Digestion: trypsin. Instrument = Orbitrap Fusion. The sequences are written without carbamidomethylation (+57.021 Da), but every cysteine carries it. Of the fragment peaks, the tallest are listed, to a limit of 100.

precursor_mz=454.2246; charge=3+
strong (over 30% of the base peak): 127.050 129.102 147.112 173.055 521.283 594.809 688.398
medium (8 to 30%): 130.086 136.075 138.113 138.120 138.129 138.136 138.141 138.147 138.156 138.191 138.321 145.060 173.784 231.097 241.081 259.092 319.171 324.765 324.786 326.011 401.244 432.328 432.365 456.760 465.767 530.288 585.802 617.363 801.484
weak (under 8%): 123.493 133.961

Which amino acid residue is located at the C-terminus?
Residue: lysine (K).

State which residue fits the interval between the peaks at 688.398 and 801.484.
With a residue mass of 113.084, leucine or isoleucine (L/I) matches the gap of 113.086.

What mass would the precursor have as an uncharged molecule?
Multiplying (m/z − 1.00728) by 3 gives a neutral mass of 1359.652 Da.

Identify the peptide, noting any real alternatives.
GDEEELAKENVK (firm, 99%)

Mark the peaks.
129.102	y1-H2O
130.086	y1-NH3
145.060	a2
147.112	y1
173.055	b2
231.097	internal-EE-CO
241.081	internal-EE-H2O
259.092	internal-EE
401.244	y7^2
456.760	y8-H2O^2
465.767	y8^2
521.283	y9-H2O^2
530.288	y9^2
585.802	y10-H2O^2
594.809	y10^2
617.363	y5
688.398	y6
801.484	y7

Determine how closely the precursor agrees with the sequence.
That is an error of +0.1 ppm, since the calculated m/z is 454.2245.

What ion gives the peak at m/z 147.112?
m/z 147.112 is y1: the last residue (K), charge 1+.

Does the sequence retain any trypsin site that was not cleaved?
1, C-terminal to K8.